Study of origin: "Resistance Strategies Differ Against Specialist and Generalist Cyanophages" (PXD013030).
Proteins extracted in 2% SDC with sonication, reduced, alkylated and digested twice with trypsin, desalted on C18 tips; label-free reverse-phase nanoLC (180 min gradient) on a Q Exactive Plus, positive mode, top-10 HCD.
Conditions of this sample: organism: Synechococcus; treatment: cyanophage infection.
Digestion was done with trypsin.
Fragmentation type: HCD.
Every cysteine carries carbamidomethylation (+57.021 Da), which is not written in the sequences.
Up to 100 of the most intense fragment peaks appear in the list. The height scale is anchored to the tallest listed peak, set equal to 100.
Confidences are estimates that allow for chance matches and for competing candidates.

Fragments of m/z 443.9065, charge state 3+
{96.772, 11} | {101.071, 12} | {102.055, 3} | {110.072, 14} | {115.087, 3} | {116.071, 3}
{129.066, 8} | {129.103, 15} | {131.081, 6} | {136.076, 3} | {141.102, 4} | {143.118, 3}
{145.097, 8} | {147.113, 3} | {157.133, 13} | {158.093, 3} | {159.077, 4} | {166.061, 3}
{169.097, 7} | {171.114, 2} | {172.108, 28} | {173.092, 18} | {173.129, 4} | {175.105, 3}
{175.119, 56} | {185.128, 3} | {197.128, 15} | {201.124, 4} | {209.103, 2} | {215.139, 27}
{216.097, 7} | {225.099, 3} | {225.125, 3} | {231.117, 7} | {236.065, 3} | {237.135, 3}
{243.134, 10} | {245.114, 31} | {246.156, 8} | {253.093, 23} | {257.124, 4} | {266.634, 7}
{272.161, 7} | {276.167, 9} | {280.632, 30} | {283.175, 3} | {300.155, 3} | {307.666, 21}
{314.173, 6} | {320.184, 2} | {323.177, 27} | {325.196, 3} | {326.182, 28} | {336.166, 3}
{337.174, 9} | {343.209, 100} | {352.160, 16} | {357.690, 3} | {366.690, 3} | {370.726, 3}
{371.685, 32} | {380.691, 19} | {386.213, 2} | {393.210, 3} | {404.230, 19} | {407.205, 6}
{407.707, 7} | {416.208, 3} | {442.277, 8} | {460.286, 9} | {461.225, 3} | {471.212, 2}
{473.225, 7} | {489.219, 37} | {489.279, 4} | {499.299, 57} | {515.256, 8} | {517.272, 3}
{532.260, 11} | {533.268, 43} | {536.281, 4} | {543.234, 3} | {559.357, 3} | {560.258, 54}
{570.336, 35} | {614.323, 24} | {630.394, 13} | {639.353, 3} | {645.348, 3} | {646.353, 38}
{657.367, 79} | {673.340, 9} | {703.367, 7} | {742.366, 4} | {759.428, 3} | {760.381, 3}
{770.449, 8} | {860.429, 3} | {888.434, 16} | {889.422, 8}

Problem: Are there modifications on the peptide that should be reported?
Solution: None to report.

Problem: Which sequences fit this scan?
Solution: DHVHALSAGVPAR
ID confidence: confident, 99%

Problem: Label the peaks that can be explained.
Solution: 101.07 -> AG-CO internal, 110.07 -> Imm-H, 129.07 -> AG internal, 131.08 -> SA-CO internal, 141.10 -> PA-CO internal, 157.13 -> AL-CO internal, 158.09 -> y1-NH3, 159.08 -> SA internal, 169.10 -> PA internal, 172.11 -> y3 2+, 173.13 -> LS-CO internal, 175.12 -> y1, 185.13 -> AL internal, 197.13 -> VP internal, 201.12 -> LS internal, 209.10 -> HA internal, 216.10 -> SAG internal, 225.10 -> a2, 237.14 -> HV internal, 245.11 -> b4 2+, 246.16 -> y2, 253.09 -> b2, 272.16 -> ALS internal, 280.63 -> b5 2+, 320.18 -> y7-H2O 2+, 325.20 -> y3-H2O, 326.18 -> y3-NH3, 337.17 -> b6 2+, 343.21 -> y3, 352.16 -> b3, 371.69 -> b7-H2O 2+, 380.69 -> b7 2+, 407.21 -> b8-H2O 2+, 416.21 -> b8 2+, 442.28 -> y4, 461.23 -> a4, 471.21 -> b4-H2O, 489.22 -> b4, 499.30 -> y5, 532.26 -> a5, 560.26 -> b5, 570.34 -> y6, 639.35 -> y7-H2O, 645.35 -> a6, 657.37 -> y7, 673.34 -> b6, 742.37 -> b7-H2O, 760.38 -> b7, 770.45 -> y8, 888.43 -> b9

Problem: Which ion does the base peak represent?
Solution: At m/z 343.209: y3, corresponding to the last 3 residues (PAR), charge 1+.